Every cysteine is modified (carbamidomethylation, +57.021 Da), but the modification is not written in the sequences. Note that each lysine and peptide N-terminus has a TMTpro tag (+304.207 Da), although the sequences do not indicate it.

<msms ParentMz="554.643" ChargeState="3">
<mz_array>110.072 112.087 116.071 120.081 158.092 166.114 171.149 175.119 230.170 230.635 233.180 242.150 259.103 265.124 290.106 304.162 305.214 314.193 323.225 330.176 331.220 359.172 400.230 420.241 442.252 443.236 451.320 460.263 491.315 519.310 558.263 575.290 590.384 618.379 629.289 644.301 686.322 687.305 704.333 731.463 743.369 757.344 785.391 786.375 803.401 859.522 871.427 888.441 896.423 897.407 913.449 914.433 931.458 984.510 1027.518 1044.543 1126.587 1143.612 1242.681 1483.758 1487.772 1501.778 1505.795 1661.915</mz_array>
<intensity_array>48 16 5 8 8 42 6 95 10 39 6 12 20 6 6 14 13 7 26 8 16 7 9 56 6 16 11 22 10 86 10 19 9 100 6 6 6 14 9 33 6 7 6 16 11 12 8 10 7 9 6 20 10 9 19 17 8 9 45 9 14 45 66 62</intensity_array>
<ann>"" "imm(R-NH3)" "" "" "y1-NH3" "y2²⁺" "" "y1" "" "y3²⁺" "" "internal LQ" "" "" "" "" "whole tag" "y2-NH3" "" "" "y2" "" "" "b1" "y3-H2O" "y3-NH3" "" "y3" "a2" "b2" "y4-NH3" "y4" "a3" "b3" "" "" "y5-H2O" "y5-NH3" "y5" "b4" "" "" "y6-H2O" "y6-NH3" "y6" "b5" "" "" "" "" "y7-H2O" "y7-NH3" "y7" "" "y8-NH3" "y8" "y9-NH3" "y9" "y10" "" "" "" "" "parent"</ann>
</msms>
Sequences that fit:
- DVVLQVEDERR (99%)
Modified residues: only the fixed ones | Calculated monoisotopic mass: 1660.9069 Da | Backbone bonds with an ion: 10 of 10 | Source protein: Myosin-9 (MYH9, A0A9F2QYK1) | Location: 1846-1856 | Organism: Python bivittatus | Measured neutral mass: 1660.907 Da | Order not fixed by the main ion series: none

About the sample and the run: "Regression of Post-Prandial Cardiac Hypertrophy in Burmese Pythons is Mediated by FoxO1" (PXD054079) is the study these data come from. Species sampled: Python bivittatus. The protease used was trypsin. Mass spectrometer used: Q Exactive HF-X. Charge deconvolution was applied to those fragments whose charge was readable.